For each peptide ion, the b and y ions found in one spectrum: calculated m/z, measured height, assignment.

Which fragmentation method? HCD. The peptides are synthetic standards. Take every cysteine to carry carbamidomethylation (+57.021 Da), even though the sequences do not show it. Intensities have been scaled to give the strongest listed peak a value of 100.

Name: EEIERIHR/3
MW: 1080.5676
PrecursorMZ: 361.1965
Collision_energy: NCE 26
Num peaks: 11
156.5926 1 y_2^2
175.1190 24 y_1
213.1346 1 y_3^2
259.0925 1 b_2
291.1852 28 y_4^2
312.1779 20 y_2
355.7065 100 y_5^2
412.2485 100 y_6^2
425.2619 7 y_3
454.2352 1 b_7^2
476.7698 19 y_7^2

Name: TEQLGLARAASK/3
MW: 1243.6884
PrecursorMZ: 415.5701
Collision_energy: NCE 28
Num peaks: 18
147.1128 9 y_1
231.0975 43 b_2
234.1448 6 y_2
302.1823 5 y_6^2
358.7243 5 y_7^2
359.1561 11 b_3
376.2191 4 y_4
387.2350 56 y_8^2
443.7771 61 y_9^2
507.8064 100 y_10^2
532.3202 2 y_5
549.7988 2 b_11^2
572.3276 37 y_11^2
603.3573 9 y_6
716.4413 3 y_7
773.4628 25 y_8
869.4839 2 b_8
886.5469 7 y_9

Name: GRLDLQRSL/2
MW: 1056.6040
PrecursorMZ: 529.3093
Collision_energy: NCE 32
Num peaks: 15
132.1019 28 y_1
214.1299 25 b_2
219.1339 22 y_2
327.2139 7 b_3
375.2350 7 y_3
420.2459 51 b_7^2
422.7480 7 y_7^2
442.2408 98 b_4
463.7620 19 b_8^2
503.2936 43 y_4
555.3250 34 b_5
616.3777 100 y_5
683.3835 27 b_6
731.4046 63 y_6
844.4887 65 y_7

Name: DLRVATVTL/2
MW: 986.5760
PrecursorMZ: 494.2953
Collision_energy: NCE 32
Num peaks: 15
132.1019 46 y_1
229.1183 1 b_2
233.1496 87 y_2
278.1661 1 b_5^2
328.6899 4 b_6^2
332.2180 1 y_3
378.2242 1 b_7^2
385.2194 7 b_3
428.7480 10 b_8^2
484.2878 4 b_4
555.3250 16 b_5
656.3726 73 b_6
755.4410 100 b_7
759.4723 2 y_7
856.4887 35 b_8

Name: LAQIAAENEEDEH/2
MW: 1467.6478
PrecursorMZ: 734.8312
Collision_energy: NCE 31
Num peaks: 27
156.0768 14 y_1
185.1284 24 b_2
285.1194 10 y_2
313.1870 100 b_3
386.6408 1 y_6^2
400.1463 12 y_3
426.2711 10 b_4
451.1621 1 y_7^2
486.6807 1 y_8^2
497.3082 6 b_5
522.1993 1 y_9^2
529.1889 8 y_4
568.3453 2 b_6
578.7413 1 y_10^2
642.7706 1 y_11^2
658.2314 5 y_5
678.2891 1 y_12^2
697.3879 1 b_7
772.2744 13 y_6
811.4308 1 b_8
901.3170 13 y_7
940.4734 1 b_9
972.3541 28 y_8
1043.3912 43 y_9
1156.4753 16 y_10
1284.5338 1 y_11
1355.5709 1 y_12

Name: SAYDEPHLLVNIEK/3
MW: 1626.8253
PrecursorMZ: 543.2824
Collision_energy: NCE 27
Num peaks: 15
147.1128 6 y_1
159.0764 22 b_2
276.1554 3 y_2
483.2926 10 y_8^2
503.2824 4 y_4
531.8190 31 y_9^2
596.3402 7 y_10^2
602.3508 2 y_5
653.8537 37 y_11^2
715.4349 8 y_6
735.3854 100 y_12^2
770.9039 12 y_13^2
828.5189 7 y_7
965.5778 3 y_8
1062.6306 7 y_9

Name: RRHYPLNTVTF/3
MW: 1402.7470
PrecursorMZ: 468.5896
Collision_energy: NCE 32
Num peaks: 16
157.1084 1 b_2^2
166.0863 85 y_1
267.1339 56 y_2
307.1695 4 b_4^2
313.2095 3 b_2
355.6959 2 b_5^2
412.2379 13 b_6^2
450.2684 1 b_3
469.2594 63 b_7^2
519.7832 100 b_8^2
569.3174 47 b_9^2
613.3317 3 b_4
619.8412 15 b_10^2
823.4686 1 b_6
937.5115 1 b_7
1038.5592 1 b_8

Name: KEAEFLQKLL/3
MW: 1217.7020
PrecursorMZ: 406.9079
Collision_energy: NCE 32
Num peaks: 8
132.1019 83 y_1
245.1860 24 y_2
258.1448 33 b_2
329.1819 28 b_3
373.2809 56 y_3
458.2245 71 b_4
501.3395 32 y_4
605.2930 100 b_5

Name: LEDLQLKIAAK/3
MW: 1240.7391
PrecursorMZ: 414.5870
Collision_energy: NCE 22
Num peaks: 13
147.1128 10 y_1
218.1499 2 y_2
243.1339 17 b_2
289.1870 2 y_3
358.1609 3 b_3
402.2711 2 y_4
442.8000 12 y_8^2
477.2870 1 b_8^2
500.3135 100 y_9^2
530.3661 3 y_5
564.8348 87 y_10^2
643.4501 3 y_6
771.5087 3 y_7

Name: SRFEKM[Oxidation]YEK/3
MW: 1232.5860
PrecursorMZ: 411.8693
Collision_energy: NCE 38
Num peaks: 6
147.1128 100 y_1
244.1404 44 b_2
276.1554 38 y_2
391.2088 53 b_3
520.2514 38 b_4
648.3464 41 b_5

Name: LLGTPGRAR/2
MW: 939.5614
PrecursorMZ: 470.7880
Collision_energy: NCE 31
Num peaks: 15
175.1190 36 y_1
227.1754 62 b_2
246.1561 6 y_2
278.6693 63 y_5^2
284.1969 31 b_3
329.1932 17 y_6^2
357.7039 36 y_7^2
385.2445 11 b_4
414.2459 82 y_8^2
556.3314 95 y_5
657.3791 4 y_6
695.4199 5 b_7
714.4006 100 y_7
766.4570 12 b_8
827.4846 14 y_8

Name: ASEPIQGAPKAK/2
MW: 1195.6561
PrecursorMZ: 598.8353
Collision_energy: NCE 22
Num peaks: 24
147.1128 3 y_1
159.0764 3 b_2
218.1499 3 y_2
288.1190 5 b_3
346.2449 1 y_3
350.2110 1 y_7^2
385.1718 2 b_4
406.7531 1 y_8^2
443.2976 12 y_4
455.2794 100 y_9^2
498.2558 5 b_5
514.3348 2 y_5
519.8007 20 y_10^2
525.7825 1 b_11^2
563.3168 7 y_11^2
571.3562 18 y_6
626.3144 6 b_6
699.4148 11 y_7
754.3730 6 b_8
812.4988 3 y_8
909.5516 28 y_9
979.5208 1 b_10
1038.5942 1 y_10
1050.5579 3 b_11

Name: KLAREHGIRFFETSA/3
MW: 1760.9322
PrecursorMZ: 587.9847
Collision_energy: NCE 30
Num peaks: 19
177.0870 77 y_2
242.1863 3 b_2
278.1347 5 y_3
368.2166 7 b_6^2
396.7274 2 b_7^2
453.2694 3 b_8^2
485.7533 2 y_8^2
531.3199 9 b_9^2
598.3671 2 b_5
604.8542 4 b_10^2
678.3884 12 b_11^2
742.9097 100 b_12^2
760.8839 28 y_13^2
793.4335 55 b_13^2
817.4259 42 y_14^2
836.9495 23 b_14^2
857.4152 2 y_7
970.4993 3 y_8
1027.5208 4 y_9